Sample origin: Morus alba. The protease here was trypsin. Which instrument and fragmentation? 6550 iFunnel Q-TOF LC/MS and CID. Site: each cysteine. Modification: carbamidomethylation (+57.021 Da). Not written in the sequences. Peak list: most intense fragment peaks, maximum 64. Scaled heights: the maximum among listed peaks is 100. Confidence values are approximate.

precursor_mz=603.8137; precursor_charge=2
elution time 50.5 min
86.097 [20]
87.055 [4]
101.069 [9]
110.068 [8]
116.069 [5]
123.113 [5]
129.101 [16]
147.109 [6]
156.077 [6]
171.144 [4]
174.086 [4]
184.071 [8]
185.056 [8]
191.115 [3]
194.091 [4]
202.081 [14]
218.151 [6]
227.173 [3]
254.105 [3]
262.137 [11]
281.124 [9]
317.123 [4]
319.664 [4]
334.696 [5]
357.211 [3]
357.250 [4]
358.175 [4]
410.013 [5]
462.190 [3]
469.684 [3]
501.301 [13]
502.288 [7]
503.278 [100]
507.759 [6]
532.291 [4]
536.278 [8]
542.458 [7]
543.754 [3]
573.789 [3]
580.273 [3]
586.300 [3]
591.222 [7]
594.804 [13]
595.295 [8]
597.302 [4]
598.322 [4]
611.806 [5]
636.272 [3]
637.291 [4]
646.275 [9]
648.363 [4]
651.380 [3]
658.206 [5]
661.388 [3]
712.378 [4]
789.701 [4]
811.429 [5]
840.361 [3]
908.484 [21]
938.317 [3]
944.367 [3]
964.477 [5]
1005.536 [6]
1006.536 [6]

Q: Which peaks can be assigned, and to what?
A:
y(9) 2+ 503.28
y(8) 908.48
imm(L/I) 86.10
y(1)-H2O 129.10
b(2) 202.08
precursor-H2O 2+ 594.80
y(5) 501.30
b(3)-H2O 281.12
b(2)-H2O 184.07
precursor-NH3 2+ 595.30
b(2)-NH3 185.06
y(9) M+1 1006.54
y(9) 1005.54
y(7) 811.43
a(1) 87.06
a(2) 174.09
y(6) 648.36
PPY internal 358.18

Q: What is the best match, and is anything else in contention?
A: {"NSPPYFGPSLK": "98%"}

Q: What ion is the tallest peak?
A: It is y(9) 2+ at m/z 503.278: the last 9 residues (PPYFGPSLK), charge 2+.

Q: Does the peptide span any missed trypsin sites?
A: No missed sites.

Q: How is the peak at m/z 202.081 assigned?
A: m/z 202.081 is identified as b(2), representing the first 2 residues (NS), charge 1+.

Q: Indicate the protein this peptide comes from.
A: Fumarylacetoacetase (L484_013629, W9QM42, Morus notabilis), residues 197 to 207.